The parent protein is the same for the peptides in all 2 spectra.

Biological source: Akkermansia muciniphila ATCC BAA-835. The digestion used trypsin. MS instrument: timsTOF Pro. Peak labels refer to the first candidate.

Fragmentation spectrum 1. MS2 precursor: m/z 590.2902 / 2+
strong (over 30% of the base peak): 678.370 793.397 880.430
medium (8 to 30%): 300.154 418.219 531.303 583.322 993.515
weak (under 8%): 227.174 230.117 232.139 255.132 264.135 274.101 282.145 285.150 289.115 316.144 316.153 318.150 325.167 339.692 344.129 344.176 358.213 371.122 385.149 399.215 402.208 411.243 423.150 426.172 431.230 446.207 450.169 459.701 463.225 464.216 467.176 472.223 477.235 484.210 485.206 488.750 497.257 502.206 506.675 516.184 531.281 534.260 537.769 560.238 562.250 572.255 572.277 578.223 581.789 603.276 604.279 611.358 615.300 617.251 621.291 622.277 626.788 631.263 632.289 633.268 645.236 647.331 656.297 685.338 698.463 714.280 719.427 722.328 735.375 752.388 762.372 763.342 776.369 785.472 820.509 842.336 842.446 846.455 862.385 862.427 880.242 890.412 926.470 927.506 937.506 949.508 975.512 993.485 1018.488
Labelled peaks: y2 at 232.139, y3 at 418.219, y4 at 531.303, y5 at 678.370, y5^2+ at 339.692, y6 at 793.397, y7 at 880.430, y8 at 993.515, y8^2+ at 497.257, b3 at 300.154, b7 at 762.372, y6-NH3 at 776.369, y7-H2O at 862.427, y8-H2O at 975.512, y8-NH3^2+ at 488.750, b3-H2O at 282.145, b6-H2O at 631.263
Best hit: DALSDFLWGR
ID confidence: 0.99

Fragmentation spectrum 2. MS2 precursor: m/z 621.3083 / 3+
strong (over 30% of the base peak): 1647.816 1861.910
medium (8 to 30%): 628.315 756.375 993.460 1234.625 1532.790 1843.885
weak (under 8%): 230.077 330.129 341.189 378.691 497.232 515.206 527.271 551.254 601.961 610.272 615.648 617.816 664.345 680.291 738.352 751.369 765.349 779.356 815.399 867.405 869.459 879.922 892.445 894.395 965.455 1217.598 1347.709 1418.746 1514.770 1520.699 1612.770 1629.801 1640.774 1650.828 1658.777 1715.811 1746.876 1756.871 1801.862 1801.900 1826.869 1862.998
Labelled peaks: y3 at 341.189, y4 at 527.271, y5 at 628.315, y6 at 756.375, y6^2+ at 378.691, y7 at 869.459, y11 at 1347.709, y12 at 1418.746, y13 at 1532.790, y14 at 1647.816, y15 at 1746.876, b3 at 330.129, b5 at 515.206, b7 at 765.349, b8 at 894.395, b9 at 993.460, b9^2+ at 497.232, b15 at 1715.811, y13-H2O at 1514.770, y14-H2O at 1629.801, y14-H2O^2+ at 815.399, b6-H2O at 610.272, prec at 1861.910, internal DN at 230.077
Best hit: DVDNALHEVIQTWGHK
ID confidence: 0.99

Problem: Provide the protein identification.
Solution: assimilatory sulfite reductase (NADPH) (Amuc_0631, B2UPJ1).

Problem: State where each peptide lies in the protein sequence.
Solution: DALSDFLWGR (126-135), DVDNALHEVIQTWGHK (338-353).

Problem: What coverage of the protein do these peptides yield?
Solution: Sequence coverage: 26/376 residues, 7%.